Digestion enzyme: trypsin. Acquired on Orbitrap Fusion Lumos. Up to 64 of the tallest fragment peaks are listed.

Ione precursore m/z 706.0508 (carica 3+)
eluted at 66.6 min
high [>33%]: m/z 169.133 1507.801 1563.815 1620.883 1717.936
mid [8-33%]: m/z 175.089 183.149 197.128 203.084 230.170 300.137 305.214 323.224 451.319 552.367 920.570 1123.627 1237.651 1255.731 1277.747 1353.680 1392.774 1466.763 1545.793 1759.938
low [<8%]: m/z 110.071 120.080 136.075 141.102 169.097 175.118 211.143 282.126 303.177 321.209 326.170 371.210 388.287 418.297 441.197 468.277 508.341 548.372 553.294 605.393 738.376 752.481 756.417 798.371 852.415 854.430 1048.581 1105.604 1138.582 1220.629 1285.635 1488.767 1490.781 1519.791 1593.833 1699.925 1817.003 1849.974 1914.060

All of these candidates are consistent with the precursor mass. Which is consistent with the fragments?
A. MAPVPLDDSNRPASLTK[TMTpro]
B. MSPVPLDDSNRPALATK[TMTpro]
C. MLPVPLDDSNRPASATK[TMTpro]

Choice A (MAPVPLDDSNRPASLTK[TMTpro]).

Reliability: confident
Marked peaks: y1+ (451.319), y2+ (552.367), y4+ (752.481), y6+ (920.570), y9+ (1277.747), y10+ (1392.774), y11+ (1507.801), y12+ (1620.883), y13+ (1717.936), y14+ (1817.003), y15+ (1914.060), b2+ (203.084), b3+ (300.137), y11-NH3+ (1490.781), y13-H2O+ (1699.925), b3-H2O+ (282.126), a2+ (175.089), internal AP-CO (141.102), internal AP (169.097), internal PV-CO (169.133), internal PL-CO (183.149), internal PV (197.128), internal PL (211.143), internal PLD (326.170), internal PLDD (441.197), intact tag (305.214)